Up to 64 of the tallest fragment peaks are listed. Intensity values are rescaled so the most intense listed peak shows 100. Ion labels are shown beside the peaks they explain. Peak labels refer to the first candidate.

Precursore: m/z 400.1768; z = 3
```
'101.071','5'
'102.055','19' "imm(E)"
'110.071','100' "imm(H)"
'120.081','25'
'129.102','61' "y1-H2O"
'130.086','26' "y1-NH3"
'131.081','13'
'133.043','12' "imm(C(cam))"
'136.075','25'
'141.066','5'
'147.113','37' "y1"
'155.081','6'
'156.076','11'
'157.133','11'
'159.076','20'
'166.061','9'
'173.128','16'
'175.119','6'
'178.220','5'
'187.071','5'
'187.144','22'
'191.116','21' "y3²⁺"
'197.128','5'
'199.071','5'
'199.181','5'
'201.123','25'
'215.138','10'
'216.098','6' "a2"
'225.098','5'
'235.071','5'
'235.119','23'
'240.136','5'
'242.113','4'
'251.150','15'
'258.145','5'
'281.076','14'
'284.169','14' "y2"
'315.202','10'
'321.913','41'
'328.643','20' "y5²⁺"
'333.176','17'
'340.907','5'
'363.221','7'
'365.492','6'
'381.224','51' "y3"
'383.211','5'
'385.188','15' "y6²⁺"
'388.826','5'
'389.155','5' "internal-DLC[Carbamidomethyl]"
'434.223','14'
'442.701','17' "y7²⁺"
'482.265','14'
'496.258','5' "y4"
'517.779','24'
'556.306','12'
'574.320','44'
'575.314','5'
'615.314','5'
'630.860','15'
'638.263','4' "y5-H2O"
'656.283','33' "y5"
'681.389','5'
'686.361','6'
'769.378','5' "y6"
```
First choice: NEADLC[Carbamidomethyl]DPHK
Probability correct: 0.99
Mods: carbamidomethylation on C6 | Chemical formula: C48H75N15O19S

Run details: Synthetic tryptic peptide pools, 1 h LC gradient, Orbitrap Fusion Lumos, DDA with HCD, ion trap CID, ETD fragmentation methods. Dissociation method: HCD. Source: synthetic peptides.